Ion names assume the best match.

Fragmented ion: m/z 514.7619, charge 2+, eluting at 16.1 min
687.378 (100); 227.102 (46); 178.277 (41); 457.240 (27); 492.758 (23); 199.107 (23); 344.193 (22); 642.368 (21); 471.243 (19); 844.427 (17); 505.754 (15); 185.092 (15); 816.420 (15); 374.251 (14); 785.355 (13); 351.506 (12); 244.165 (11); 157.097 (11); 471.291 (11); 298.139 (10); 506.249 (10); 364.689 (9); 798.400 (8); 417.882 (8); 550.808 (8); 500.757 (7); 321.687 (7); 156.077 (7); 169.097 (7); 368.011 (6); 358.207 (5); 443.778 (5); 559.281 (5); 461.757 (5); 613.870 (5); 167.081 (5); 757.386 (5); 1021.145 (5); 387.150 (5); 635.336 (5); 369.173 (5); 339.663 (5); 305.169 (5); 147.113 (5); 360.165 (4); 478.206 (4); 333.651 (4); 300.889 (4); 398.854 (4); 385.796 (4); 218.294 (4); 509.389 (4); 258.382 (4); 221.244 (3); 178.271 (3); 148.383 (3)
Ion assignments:
147.11,y1 +K
244.17,y2 +P
358.21,y3 +N
642.37,y5 +QR
321.69,y5 2+
844.43,y7 +SD
471.24,y8 2+ +P
185.09,b2 +SP
387.15,b4 +SD
785.36,b7 +QRN
167.08,b2-H2O
157.10,a2
505.75,p-H2O 2+
506.25,p-NH3 2+
Suggested sequence: SPSDQRNPK (high, 99%)
Modifications: none
Molecular formula: C41H69N15O16
Monoisotopic mass: 1027.5047 Da
Error: +4.4 ppm
Matched intensity: 24%
Backbone bonds with an ion: 6 of 8
Taxon: Homo sapiens
Precursor neutral mass: 1027.509 Da
Cleavage: one end was not made by the enzyme
Order not shown by the fragments: S3-D4, Q5-R6

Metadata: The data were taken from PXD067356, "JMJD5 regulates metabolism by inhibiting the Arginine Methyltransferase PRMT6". The study covers Homo sapiens and Mus musculus. Conditions of this sample: genotype: JMJD5 catalytically dead mutant. Digestion of the proteins employed trypsin. Instrument = Orbitrap Fusion Lumos; fragmentation = HCD.